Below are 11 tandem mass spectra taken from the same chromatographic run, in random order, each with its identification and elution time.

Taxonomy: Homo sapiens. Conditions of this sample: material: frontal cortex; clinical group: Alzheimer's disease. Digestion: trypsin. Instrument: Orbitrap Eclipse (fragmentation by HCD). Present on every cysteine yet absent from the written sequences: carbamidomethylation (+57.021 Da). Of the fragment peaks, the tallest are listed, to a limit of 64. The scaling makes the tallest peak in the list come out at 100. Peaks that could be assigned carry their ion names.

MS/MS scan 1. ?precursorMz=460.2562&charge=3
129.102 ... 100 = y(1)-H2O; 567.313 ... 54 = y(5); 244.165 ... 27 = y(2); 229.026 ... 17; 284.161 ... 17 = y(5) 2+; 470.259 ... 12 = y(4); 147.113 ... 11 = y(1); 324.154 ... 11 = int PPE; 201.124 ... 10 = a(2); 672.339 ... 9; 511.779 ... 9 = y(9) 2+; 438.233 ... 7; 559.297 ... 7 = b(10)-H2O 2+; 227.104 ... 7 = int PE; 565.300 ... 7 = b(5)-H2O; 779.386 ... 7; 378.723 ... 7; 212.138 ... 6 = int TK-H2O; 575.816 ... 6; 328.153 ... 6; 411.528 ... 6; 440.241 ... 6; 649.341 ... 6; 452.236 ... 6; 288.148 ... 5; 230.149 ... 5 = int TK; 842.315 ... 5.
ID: EVKPETKPPEPK
Match confidence: confident, 99%
Eluted at 21.0 min

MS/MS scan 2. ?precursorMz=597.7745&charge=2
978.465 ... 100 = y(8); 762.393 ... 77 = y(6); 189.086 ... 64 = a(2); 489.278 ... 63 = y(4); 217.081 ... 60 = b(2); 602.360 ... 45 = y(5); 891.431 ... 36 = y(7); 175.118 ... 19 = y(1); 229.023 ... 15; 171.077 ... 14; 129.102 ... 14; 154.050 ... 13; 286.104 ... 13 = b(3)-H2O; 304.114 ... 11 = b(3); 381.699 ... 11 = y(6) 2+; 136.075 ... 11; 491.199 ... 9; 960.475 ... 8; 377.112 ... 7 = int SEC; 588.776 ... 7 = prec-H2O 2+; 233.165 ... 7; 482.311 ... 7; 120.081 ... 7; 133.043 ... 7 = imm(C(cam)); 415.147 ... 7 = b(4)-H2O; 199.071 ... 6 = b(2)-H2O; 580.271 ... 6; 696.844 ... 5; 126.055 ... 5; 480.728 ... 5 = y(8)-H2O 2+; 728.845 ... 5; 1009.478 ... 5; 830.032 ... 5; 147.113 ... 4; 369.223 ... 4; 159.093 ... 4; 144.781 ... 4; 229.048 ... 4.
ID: SESECLSNIR
Match confidence: confident, 99%
Eluted at 35.8 min

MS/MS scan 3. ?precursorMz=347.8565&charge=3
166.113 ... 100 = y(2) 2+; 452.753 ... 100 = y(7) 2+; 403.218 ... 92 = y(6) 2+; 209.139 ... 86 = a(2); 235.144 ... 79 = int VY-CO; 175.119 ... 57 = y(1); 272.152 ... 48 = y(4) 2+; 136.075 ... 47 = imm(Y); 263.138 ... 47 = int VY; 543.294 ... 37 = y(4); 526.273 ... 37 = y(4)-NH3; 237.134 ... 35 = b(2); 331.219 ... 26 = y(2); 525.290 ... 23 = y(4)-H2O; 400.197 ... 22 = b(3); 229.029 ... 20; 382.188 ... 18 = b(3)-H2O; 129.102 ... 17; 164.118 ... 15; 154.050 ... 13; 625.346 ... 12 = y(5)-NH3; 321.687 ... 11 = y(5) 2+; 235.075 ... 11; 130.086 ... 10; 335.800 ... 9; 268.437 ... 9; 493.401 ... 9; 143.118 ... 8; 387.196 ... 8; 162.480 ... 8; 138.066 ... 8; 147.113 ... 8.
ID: HVYVPDRR
Match confidence: confident, 99%
Eluted at 20.4 min

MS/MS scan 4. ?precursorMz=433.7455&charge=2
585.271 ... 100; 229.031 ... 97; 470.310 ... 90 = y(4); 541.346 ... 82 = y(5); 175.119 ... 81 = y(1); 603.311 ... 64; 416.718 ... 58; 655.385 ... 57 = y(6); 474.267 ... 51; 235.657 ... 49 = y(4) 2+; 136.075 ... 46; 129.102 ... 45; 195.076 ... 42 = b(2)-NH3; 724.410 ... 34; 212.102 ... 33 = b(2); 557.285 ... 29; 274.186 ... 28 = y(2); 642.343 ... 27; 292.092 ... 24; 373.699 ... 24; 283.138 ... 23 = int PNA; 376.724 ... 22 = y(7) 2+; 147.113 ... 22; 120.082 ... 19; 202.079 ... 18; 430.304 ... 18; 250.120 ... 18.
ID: NPNAPVVR
Match confidence: confident, 99%
Eluted at 24.8 min

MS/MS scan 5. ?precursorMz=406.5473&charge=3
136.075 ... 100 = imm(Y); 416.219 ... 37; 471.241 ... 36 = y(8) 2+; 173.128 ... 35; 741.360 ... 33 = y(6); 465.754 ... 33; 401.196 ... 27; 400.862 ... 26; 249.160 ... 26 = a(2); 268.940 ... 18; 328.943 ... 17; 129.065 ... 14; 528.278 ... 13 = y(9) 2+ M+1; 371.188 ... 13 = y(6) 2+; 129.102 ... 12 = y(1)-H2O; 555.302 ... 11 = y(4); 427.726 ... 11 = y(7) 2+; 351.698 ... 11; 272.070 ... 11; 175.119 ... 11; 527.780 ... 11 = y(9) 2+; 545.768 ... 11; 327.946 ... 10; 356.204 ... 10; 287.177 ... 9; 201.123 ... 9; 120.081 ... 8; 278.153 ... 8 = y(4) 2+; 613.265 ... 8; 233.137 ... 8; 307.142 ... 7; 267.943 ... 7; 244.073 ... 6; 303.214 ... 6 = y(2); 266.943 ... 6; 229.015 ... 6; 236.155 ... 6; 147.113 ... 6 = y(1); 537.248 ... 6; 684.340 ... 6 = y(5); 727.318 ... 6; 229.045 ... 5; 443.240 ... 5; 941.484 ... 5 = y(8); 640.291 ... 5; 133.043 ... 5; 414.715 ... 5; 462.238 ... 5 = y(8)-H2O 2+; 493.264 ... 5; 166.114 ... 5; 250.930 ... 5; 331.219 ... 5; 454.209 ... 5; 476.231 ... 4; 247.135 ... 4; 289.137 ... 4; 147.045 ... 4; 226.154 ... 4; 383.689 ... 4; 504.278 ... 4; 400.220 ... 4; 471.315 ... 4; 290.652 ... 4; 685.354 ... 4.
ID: YLSLGEHDRK
Match confidence: confident, 99%
Probably co-isolated: RAQHSWFCK (3+), giving y(2) 307.14, b(3) 356.20, y(3) 454.21, b(4) 493.26, y(4) 640.29, y(5) 727.32
Eluted at 23.8 min

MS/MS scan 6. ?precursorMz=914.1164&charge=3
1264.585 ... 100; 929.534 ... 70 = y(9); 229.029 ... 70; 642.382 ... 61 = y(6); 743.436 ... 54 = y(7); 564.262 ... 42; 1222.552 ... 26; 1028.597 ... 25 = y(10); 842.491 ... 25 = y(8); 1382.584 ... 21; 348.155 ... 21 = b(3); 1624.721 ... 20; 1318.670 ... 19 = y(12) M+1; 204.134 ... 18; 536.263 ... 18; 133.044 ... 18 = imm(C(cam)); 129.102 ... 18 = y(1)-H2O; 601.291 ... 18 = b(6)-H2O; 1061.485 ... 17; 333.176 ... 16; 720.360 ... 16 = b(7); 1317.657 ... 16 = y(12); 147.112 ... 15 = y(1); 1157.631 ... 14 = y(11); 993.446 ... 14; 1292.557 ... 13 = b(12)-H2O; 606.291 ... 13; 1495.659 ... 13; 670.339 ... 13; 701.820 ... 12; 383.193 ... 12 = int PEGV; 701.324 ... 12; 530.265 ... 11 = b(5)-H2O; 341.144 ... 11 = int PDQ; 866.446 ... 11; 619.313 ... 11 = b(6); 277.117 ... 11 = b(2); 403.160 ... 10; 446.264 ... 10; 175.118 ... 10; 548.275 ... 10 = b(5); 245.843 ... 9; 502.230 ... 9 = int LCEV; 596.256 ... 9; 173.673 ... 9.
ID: EFAVTATPDQYSLCEVSVTPEGVIK
Match confidence: confident, 99%
Eluted at 99.8 min

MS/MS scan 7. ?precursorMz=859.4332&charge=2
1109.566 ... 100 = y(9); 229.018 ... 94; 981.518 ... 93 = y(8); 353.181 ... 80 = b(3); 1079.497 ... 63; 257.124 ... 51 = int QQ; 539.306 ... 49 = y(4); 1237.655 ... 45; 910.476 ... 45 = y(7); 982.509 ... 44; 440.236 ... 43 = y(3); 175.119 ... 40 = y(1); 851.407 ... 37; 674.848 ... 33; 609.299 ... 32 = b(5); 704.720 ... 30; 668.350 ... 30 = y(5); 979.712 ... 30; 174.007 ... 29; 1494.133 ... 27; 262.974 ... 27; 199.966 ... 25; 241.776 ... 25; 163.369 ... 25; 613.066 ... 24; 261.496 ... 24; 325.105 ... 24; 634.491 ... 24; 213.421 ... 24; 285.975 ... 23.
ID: [-17.0265]-QLQQQQAELEVHQR
Match confidence: confident, 99%
Eluted at 54.1 min

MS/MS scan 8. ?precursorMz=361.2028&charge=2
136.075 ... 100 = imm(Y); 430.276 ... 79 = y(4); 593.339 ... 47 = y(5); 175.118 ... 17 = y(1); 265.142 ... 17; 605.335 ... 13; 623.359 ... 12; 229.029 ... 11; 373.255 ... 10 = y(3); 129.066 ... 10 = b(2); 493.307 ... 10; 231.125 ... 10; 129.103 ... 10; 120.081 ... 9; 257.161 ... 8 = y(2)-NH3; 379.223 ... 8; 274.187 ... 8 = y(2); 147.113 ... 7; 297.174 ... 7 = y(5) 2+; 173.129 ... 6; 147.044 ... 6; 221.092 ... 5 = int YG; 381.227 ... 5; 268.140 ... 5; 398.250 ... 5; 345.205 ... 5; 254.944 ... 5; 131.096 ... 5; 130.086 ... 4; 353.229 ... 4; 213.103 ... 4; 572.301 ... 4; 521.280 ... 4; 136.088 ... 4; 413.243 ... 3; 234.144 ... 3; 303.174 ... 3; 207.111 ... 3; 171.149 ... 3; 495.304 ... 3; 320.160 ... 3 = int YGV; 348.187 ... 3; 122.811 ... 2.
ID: GAYGVVR
Match confidence: confident, 99%
Eluted at 26.5 min

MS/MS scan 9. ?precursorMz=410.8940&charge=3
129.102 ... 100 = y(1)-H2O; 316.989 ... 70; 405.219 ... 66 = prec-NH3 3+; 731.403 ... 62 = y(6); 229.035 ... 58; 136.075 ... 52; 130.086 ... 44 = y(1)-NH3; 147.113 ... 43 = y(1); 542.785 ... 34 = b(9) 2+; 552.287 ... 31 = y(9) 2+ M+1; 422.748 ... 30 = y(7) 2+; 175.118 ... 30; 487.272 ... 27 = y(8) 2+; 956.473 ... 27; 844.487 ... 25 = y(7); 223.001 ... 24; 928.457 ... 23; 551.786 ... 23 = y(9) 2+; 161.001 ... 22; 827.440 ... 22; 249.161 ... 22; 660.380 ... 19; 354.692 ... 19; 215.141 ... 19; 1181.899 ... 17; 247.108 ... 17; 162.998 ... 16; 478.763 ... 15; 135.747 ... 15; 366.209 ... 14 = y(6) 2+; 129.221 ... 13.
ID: KEELADRLEK
Match confidence: confident, 99%
Eluted at 24.2 min

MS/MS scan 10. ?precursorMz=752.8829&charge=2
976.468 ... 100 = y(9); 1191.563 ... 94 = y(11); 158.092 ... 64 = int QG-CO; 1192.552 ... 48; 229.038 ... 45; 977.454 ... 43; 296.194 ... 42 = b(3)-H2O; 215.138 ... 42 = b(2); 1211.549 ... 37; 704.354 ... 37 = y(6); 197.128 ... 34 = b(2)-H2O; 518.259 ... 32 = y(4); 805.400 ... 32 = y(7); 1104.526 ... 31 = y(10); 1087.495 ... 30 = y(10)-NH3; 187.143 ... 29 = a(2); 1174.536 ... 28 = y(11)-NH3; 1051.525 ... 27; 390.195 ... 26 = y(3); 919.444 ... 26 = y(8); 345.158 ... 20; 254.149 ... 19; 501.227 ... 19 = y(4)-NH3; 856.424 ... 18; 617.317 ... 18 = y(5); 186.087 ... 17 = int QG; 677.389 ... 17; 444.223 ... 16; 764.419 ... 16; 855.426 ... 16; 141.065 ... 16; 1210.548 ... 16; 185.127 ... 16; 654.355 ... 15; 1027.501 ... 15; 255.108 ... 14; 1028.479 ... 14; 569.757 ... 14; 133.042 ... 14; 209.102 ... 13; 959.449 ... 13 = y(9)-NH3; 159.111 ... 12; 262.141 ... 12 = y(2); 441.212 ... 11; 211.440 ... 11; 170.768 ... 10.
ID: LTVSQGNTSVQQDK
Match confidence: confident, 99%
Eluted at 31.0 min

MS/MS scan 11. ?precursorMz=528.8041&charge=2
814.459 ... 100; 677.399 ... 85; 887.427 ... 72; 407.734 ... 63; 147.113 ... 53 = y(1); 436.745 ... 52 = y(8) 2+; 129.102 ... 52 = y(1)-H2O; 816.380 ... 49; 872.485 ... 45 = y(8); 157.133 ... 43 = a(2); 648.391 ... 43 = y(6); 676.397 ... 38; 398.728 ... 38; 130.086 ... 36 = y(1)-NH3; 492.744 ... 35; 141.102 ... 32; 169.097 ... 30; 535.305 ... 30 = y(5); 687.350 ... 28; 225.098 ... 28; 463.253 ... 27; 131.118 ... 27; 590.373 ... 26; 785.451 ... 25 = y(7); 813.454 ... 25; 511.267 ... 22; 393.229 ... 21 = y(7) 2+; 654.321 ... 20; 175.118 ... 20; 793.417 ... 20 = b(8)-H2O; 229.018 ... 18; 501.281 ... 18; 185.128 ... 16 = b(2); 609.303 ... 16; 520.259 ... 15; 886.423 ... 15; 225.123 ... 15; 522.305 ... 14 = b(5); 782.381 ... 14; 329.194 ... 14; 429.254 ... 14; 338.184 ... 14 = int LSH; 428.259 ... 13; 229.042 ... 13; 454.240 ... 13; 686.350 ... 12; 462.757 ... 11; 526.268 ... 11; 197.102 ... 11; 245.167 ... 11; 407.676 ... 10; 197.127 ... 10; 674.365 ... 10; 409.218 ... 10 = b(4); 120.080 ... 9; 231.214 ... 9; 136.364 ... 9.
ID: ALSHLSTTVK
Match confidence: confident, 99%
Probably co-isolated: APAEEEVGPR (2+), giving b(2) 169.10, y(1) 175.12, y(3) 329.19, y(4) 428.26, y(6) 686.35, y(8) 886.42
Eluted at 25.9 min